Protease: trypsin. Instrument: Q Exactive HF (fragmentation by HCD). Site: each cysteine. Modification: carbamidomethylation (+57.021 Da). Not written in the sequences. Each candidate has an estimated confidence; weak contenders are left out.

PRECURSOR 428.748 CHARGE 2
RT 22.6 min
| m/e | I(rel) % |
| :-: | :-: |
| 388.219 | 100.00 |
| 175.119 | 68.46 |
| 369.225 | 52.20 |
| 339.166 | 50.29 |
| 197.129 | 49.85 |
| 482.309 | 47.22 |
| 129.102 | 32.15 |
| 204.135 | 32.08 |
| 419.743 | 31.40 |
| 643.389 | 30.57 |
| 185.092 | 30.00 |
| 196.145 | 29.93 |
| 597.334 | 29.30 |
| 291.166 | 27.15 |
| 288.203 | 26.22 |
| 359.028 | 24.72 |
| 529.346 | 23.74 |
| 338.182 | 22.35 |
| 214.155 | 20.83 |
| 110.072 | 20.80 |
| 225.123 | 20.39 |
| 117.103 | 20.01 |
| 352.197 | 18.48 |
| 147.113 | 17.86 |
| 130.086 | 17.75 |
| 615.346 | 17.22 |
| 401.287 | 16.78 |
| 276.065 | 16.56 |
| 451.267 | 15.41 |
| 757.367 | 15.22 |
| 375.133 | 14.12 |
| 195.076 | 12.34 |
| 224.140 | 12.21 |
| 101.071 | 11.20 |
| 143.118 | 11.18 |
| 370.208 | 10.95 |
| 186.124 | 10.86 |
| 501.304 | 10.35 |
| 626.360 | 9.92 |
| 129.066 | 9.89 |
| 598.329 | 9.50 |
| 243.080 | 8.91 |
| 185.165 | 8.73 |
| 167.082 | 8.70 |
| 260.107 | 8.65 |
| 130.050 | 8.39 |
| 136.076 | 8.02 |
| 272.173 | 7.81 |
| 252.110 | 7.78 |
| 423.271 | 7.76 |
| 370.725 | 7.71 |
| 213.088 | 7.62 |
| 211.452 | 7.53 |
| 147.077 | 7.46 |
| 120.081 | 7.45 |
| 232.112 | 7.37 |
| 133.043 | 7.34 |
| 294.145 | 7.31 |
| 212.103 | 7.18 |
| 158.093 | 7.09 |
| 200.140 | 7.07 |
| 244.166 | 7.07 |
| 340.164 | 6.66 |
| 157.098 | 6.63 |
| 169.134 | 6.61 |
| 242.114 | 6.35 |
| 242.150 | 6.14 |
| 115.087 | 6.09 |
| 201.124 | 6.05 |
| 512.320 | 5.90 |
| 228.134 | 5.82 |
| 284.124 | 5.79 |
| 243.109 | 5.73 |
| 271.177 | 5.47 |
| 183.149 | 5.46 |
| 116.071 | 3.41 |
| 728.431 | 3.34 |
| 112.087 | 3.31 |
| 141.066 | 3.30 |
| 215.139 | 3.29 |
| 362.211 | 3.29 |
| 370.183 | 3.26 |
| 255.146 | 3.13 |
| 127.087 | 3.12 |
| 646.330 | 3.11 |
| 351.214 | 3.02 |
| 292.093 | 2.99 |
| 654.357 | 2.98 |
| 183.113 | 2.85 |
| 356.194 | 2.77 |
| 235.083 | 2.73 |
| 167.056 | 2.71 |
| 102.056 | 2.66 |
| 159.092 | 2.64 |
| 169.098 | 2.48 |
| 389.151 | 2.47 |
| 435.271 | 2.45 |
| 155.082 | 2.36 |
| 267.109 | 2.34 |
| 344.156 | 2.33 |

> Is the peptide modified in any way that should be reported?
No reportable modification.

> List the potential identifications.
QLNLPSGK (0.99)

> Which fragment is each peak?
mz,ion
101.071,a1
129.102,y1-H2O
130.086,y1-NH3
147.113,y1
186.124,y2-H2O
204.135,y2
214.155,a2
224.140,b2-H2O
225.123,b2-NH3
242.114,PSG internal
242.150,b2
291.166,y3
338.182,b3-H2O
339.166,b3-NH3
356.194,b3
370.208,y4-H2O
388.219,y4
419.743,p-H2O 2+
451.267,b4-H2O
501.304,y5
597.334,y6-H2O
615.346,y6
728.431,y7